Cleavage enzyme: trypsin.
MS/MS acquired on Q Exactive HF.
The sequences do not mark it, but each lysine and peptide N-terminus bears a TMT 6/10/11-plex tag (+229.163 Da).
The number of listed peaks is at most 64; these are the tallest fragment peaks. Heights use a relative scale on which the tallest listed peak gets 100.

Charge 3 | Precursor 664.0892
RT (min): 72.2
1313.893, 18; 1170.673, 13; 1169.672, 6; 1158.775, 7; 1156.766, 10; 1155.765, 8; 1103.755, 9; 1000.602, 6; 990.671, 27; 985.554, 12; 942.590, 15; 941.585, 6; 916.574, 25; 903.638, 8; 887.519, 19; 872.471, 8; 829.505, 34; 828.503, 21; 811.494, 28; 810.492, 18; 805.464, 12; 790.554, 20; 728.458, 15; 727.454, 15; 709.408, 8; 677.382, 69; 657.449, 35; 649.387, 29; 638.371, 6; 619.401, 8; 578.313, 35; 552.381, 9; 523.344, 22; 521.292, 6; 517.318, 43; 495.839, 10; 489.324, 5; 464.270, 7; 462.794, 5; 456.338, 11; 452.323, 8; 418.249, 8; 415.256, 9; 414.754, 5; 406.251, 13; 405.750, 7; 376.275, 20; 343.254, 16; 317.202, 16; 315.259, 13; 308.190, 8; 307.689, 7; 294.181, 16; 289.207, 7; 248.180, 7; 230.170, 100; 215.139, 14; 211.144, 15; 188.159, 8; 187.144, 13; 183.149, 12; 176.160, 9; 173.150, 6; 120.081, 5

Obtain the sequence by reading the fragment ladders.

The precursor's neutral mass is 1989.246 Da, given m/z 664.0892 and charge 3+.

y series, C-terminal residue first, counted from water plus a proton (19.018):
y1 376.275: +357.257 = K(+229.16)
y3 790.554: +414.279 = perhaps G + K(+229.16) (order unknown)
y4 903.638: +113.084 = L/I
y5 990.671: +87.033 = S
y6 1103.755: +113.084 = L/I
y8 1313.893: +210.138 = perhaps L/I + P (order unknown)
What remains between the final y ion and the whole peptide (MH+)? 676.36 = an unresolved gap

b ions, from the N-terminus, starting at a proton (1.007):
b1 317.202: +316.195 = S with the terminal +229.16
b2 464.270: +147.068 = F
b3 521.292: +57.022 = G
b4 578.313: +57.021 = G
b5 677.382: +99.069 = V
b7 887.519: +210.137 = perhaps L/I + P (order unknown)
b8 1000.602: +113.083 = L/I

The steps fix SFGGV[210.137]LSL[414.279]K, where a mass stands for residues that they leave open. L is written for L/I.

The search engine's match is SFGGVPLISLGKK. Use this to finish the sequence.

210.137 = PL (calculated 210.137)
414.279 = GK[TMT6plex] (calculated 414.279)
The whole peptide comes to 1989.260 Da, against 1989.246 measured.

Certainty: almost certain
What each peak is: 120.081 imm(F); 230.170 tag ion; 289.207 a1; 317.202 b1; 376.275 y1; 452.323 y4 2+; 464.270 b2; 495.839 y5 2+; 521.292 b3; 552.381 y6 2+; 578.313 b4; 649.387 a5; 657.449 y8 2+; 677.382 b5; 790.554 y3; 887.519 b7; 903.638 y4; 990.671 y5; 1000.602 b8; 1103.755 y6; 1313.893 y8
Probable co-eluting peptide: ILYADFK (2+), giving 456.338 b2; 523.344 y2; 619.401 b3; 638.371 y3; 709.408 y4; 805.464 b5; 872.471 y5; 985.554 y6